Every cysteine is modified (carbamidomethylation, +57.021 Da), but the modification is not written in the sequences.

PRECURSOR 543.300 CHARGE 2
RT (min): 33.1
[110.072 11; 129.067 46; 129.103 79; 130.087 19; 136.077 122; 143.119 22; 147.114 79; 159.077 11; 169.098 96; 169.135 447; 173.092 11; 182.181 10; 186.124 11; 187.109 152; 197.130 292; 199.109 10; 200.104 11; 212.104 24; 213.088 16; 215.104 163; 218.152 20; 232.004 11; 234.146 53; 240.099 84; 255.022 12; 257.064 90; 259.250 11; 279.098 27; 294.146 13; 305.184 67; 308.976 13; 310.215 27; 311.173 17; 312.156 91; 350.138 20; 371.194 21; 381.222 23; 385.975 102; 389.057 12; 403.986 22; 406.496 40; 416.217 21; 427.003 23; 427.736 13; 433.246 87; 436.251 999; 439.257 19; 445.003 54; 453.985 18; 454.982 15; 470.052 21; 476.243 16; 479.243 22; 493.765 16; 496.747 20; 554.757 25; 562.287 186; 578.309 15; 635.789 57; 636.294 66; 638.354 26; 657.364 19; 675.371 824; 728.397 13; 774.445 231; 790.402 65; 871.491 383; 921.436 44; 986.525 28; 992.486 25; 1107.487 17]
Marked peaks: 147.114 [y1 +K]; 234.146 [y2 +S]; 305.184 [y3 +A]; 433.246 [y4 +Q]; 562.287 [y5 +E]; 675.371 [y6 +I]; 774.445 [y7 +V]; 871.491 [y8 +P]; 436.251 [y8(2+)]; 986.525 [y9 +D]; 493.765 [y9(2+)]; 215.104 [b2 +VD]; 312.156 [b3 +P]; 129.103 [y1-H2O]; 130.087 [y1-NH3]; 416.217 [y4-NH3]; 657.364 [y6-H2O]; 427.736 [y8-NH3(2+)]; 294.146 [b3-H2O]; 187.109 [a2]; 159.077 [int AS]; 169.135 [int PV-CO]; 197.130 [int PV]; 200.104 [int QA]; 213.088 [int DP]; 310.215 [int PVI]; 371.194 [int IEQ]; 439.257 [int PVIE]; 638.354 [int PVIEQA]
Possible sequences:
* VDPVIEQASK: firm, 99%
Elemental formula: C47H80N12O17 | Theoretical neutral mass: 1084.5764 Da | Intensity explained: 76% | Bond coverage: 9 of 9 | From protein: Protein Tob1 (TOB1, P50616) | Protein positions: 64-73 | Neutral mass: 1084.585 Da | Residues whose order the peaks leave open: none

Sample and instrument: Material from Homo sapiens was analysed. Protein digestion was performed with trypsin. Which fragmentation method? HCD.